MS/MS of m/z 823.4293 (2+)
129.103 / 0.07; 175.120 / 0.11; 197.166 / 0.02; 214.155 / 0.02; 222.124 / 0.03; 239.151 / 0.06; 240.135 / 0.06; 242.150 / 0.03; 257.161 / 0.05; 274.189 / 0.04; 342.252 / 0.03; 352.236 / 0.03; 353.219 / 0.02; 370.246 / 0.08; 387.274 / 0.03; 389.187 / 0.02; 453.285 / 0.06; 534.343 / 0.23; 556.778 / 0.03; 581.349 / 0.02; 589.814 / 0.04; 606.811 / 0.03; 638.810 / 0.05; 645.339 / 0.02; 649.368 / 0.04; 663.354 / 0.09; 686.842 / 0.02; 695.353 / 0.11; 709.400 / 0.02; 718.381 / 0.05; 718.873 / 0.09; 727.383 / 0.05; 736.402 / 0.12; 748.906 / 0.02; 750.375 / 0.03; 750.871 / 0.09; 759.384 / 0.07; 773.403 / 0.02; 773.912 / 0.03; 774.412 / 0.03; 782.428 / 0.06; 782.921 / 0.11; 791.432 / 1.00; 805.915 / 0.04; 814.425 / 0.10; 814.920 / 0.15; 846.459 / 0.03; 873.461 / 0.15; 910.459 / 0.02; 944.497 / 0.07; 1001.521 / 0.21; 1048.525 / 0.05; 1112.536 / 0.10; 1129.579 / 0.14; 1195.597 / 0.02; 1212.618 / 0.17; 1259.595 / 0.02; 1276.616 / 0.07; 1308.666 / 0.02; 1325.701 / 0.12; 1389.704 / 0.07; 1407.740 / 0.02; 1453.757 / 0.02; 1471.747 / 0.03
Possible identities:
- KQIM[Oxidation]QGAHSDFIVR (high, 99%)
PTMs: oxidation on M4 | Chemical formula: C71H116N22O21S | Backbone bonds with an ion: 13 of 13 | Source protein: cGMP-dependent protein kinase 1 (PRKG1, Q13976) | Protein positions: 410-423
Assignments: y1 (175.120), internal QI-CO (214.155), b2-H2O (239.151), b2-NH3 (240.135), internal QI (242.150), b2 (257.161), y2 (274.189), a3 (342.252), b3-H2O (352.236), b3-NH3 (353.219), b3 (370.246), y3 (387.274), internal QIM[Oxidation] (389.187), b4-CH4SO (453.285), y4 (534.343), y10-NH3²⁺ (556.778), y11-CH4SO²⁺ (606.811), y11²⁺ (638.810), b5 (645.339), y5 (649.368), y12-CH4SO²⁺ (663.354), b12²⁺ (686.842), y12²⁺ (695.353), b7-CH4SO (709.400), y13-CH4SO²⁺ (727.383), y6 (736.402), y13-H2O²⁺ (750.375), y13-NH3²⁺ (750.871), y13²⁺ (759.384), b7 (773.403), precursor-CH4SO²⁺ (791.432), precursor-H2O²⁺ (814.425), precursor-NH3²⁺ (814.920), b8-CH4SO (846.459), y7 (873.461), b8 (910.459), y8 (944.497), y9 (1001.521), b10-CH4SO (1048.525), y10 (1129.579), b11-CH4SO (1195.597), y11-CH4SO (1212.618), b11 (1259.595), y11 (1276.616), y12-CH4SO (1325.701), y12 (1389.704), b13-CH4SO (1407.740), y13-CH4SO (1453.757), b13 (1471.747)

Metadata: The sample under study is from Homo sapiens. The data were collected using HCD fragmentation.